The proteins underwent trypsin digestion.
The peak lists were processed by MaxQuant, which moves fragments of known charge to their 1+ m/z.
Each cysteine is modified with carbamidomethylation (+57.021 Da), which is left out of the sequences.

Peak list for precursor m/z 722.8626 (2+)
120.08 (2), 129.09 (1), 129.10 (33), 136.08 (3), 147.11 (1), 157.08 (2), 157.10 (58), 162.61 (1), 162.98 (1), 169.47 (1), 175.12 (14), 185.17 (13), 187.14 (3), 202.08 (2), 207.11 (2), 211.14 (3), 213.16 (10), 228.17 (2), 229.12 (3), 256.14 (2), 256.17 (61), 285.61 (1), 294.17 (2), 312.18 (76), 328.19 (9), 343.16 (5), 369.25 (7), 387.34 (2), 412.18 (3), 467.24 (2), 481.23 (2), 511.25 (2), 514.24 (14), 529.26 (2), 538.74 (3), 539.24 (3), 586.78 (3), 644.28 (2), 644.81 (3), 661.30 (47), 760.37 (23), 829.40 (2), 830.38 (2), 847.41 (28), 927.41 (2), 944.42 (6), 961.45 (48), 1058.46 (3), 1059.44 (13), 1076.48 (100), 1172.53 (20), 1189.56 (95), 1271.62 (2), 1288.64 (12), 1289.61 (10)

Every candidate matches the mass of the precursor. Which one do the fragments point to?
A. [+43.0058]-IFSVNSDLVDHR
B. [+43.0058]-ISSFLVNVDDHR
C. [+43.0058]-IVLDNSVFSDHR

Answer: C

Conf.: 0.85
Marked peaks:
120.08 → imm. F
129.10 → a1
157.10 → b1
175.12 → y1
185.17 → VL-CO internal
202.08 → NS internal
213.16 → VL internal
228.17 → a2
229.12 → LD internal
256.17 → b2
294.17 → y2-H2O
312.18 → y2
328.19 → VLD internal
343.16 → LDN internal
369.25 → b3
481.23 → y8++
514.24 → y4
538.74 → y9++
586.78 → y10-NH3++
644.28 → y5-NH3
644.81 → y11++
661.30 → y5
760.37 → y6
829.40 → y7-H2O
830.38 → y7-NH3
847.41 → y7
944.42 → y8-NH3
961.45 → y8
1058.46 → y9-H2O
1059.44 → y9-NH3
1076.48 → y9
1172.53 → y10-NH3
1189.56 → y10
1271.62 → y11-NH3
1288.64 → y11